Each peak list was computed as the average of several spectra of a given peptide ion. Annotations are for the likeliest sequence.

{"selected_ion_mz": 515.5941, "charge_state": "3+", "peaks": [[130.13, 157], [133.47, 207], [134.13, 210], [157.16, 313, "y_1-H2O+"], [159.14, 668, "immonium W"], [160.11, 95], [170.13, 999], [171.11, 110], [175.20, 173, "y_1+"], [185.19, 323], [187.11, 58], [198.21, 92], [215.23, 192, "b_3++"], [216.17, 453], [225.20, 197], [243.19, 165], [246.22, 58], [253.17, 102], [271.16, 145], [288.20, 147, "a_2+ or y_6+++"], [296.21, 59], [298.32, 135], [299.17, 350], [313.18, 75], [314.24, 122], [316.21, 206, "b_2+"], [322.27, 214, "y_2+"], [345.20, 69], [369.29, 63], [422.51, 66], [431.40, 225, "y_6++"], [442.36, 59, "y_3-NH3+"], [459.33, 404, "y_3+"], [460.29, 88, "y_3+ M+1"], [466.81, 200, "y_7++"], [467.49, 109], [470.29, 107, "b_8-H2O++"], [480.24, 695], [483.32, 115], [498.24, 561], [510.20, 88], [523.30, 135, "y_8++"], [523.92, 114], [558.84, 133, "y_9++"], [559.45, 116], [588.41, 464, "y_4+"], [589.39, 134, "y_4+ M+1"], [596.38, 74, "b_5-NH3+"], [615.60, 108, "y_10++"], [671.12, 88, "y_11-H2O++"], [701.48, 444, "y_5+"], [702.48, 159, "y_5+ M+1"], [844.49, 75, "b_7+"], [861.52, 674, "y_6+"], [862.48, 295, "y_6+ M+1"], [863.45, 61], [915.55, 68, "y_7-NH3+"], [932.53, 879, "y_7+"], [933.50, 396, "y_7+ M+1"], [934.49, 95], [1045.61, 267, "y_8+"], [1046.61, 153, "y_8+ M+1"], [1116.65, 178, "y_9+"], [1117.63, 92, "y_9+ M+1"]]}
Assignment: WELALAC(cam)LEHFR (prob. 99%)
Modifications: carbamidomethylation on C7; Chemical formula: C71H105N19O18S

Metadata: Organism: Zea mays. MS2 fragmentation method: HCD. The fragment scans are low resolution (about ±0.5 m/z).